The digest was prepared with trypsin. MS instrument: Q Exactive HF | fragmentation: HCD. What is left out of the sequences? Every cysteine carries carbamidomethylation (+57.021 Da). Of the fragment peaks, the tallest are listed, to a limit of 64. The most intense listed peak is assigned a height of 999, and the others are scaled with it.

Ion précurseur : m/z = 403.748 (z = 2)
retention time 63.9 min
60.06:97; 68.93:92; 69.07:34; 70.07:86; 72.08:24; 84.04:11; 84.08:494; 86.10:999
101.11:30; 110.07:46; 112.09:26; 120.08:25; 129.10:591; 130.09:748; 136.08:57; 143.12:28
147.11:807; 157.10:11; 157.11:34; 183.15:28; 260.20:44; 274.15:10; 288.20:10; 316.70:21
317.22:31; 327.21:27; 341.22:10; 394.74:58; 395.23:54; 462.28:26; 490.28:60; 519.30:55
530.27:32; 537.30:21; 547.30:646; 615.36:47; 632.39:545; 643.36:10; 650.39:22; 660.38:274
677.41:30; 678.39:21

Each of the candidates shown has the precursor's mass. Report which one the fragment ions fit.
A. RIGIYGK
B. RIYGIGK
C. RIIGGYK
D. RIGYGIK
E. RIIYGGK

RIGYGIK, option D.

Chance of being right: 99%
Fragment assignments:
  147.11 y1+ +K
  260.20 y2+ +I
  317.22 y3+ +G
  537.30 y5+ +GY
  650.39 y6+ +I
  327.21 b3+ +RIG
  490.28 b4+ +Y
  547.30 b5+ +G
  274.15 b5++
  660.38 b6+ +I
  129.10 y1-H2O+
  130.09 y1-NH3+
  530.27 b5-NH3+
  643.36 b6-NH3+
  462.28 a4+
  519.30 a5+
  632.39 a6+
  394.74 precursor-H2O++
  395.23 precursor-NH3++
  84.08 immonium K-NH3
  86.10 immonium L/I
  101.11 immonium K
  112.09 immonium R-NH3
  136.08 immonium Y